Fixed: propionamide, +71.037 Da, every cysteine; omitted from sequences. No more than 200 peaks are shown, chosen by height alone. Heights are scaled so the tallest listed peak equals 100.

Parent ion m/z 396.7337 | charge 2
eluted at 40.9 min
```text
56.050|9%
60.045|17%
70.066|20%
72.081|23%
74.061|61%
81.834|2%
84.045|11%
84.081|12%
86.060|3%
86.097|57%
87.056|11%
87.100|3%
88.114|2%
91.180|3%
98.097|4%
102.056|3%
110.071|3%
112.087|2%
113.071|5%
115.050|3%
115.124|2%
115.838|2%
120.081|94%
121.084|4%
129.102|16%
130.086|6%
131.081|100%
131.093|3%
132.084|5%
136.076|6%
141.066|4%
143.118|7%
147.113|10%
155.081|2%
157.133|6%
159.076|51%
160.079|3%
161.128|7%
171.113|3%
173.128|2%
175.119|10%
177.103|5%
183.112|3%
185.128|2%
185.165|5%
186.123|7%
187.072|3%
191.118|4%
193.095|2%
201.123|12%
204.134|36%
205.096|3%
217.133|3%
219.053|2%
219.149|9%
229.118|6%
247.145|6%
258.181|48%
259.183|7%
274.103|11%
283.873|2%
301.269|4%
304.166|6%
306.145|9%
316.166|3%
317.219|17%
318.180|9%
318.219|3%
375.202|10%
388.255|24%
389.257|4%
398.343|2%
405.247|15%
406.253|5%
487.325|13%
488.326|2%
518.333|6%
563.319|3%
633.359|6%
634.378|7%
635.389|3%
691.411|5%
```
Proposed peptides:
- TGFVAIGK, 99%
Modifications: none | Molecular formula: C37H61N9O10 | Bond coverage: 7 of 7 | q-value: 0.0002 | Order taken from the database: none
Ion assignments: immonium V 72.081; a1 74.061; immonium K-NH3 84.081; immonium L/I 86.097; immonium L/I isotope 87.100; immonium F 120.081; immonium F isotope 121.084; y1-H2O 129.102; y1-NH3 130.086; a2 131.081; a2 isotope 132.084; b2-H2O 141.066; internal VA-CO 143.118; y1 147.113; internal AI-CO 157.133; b2 159.076; b2 isotope 160.079; internal VA 171.113; internal GF-CO 177.103; internal AI 185.128; y2-H2O 186.123; y2 204.134; internal GF 205.096; internal FV-CO 219.149; internal FV 247.145; internal GFV 304.166; b3 306.145; y3 317.219; internal FVA 318.180; internal GFVA 375.202; y4 388.255; y4 isotope 389.257; y5 487.325; y5 isotope 488.326; y7 691.411

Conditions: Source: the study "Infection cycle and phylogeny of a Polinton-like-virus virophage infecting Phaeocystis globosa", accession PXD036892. Sample details: method: Q Exactive HF. Proteins were proteolysed with trypsin. Fragment ions were generated by HCD.